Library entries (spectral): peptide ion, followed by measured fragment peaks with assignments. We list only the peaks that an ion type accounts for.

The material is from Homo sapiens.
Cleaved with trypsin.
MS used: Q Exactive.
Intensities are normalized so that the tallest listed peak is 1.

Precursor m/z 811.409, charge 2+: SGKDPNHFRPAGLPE
110.072; 0.015 (immonium H)
145.061; 0.014 (b2)
186.124; 0.047 (internal GK)
226.118; 0.043 (internal PAG)
244.129; 0.033 (internal KD)
245.113; 1.000 (y2)
273.156; 0.098 (b3)
339.202; 0.051 (internal PAGL)
349.163; 0.029 (internal PNH)
358.200; 0.013 (y3)
370.171; 0.120 (b4-H2O)
388.182; 0.650 (b4)
583.311; 0.070 (y6)
599.276; 0.035 (b6)
617.822; 0.123 (y11^2)
632.814; 0.043 (b12^2)
652.330; 0.046 (internal PNHFR)
680.841; 0.033 (b13-NH3^2)
689.354; 0.239 (b13^2)
736.336; 0.068 (b7)
737.881; 0.042 (b14^2)
739.408; 0.135 (y7)
802.409; 0.057 (parent-H2O^2)
802.900; 0.089 (parent-NH3^2)
883.406; 0.052 (b8)
886.477; 0.151 (y8)
1023.535; 0.107 (y9)
1039.516; 0.068 (b9)
1137.575; 0.043 (y10)
1217.618; 0.014 (y11-NH3)
1234.634; 0.449 (y11)
1360.672; 0.030 (b13-NH3)
1377.708; 0.146 (b13)
Conf.: very high

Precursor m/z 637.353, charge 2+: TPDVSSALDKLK
129.102; 1.000 (y1-H2O)
130.087; 0.183 (y1-NH3)
147.113; 0.364 (y1)
171.113; 0.320 (a2)
199.108; 0.255 (b2)
260.198; 0.133 (y2)
312.155; 0.097 (internal PDV)
314.134; 0.457 (b3)
385.206; 0.233 (a4)
388.291; 0.138 (y3)
413.202; 0.148 (b4)
538.303; 0.096 (y10^2)
586.829; 0.284 (y11^2)
628.348; 0.116 (parent-H2O^2)
687.439; 0.055 (y6)
774.468; 0.144 (y7)
861.508; 0.558 (y8)
1075.601; 0.247 (y10)
Conf.: very high

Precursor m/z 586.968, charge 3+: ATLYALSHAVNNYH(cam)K
110.071; 0.377 (immonium H)
129.102; 1.000 (y1-H2O)
136.075; 0.593 (immonium Y)
145.097; 0.875 (a2)
147.113; 0.195 (y1)
155.081; 0.247 (b2-H2O)
173.092; 0.812 (b2)
268.165; 0.703 (b3-H2O)
286.174; 0.093 (b3)
341.194; 0.282 (y2)
348.191; 0.184 (internal LYA)
563.778; 0.154 (y9^2)
655.835; 0.284 (y11^2)
732.335; 0.092 (y5)
737.363; 0.508 (y12^2)
793.908; 0.165 (y13^2)
831.408; 0.256 (y6)
902.454; 0.339 (y7)
1039.497; 0.099 (y8)
1126.533; 0.100 (y9)
Conf.: high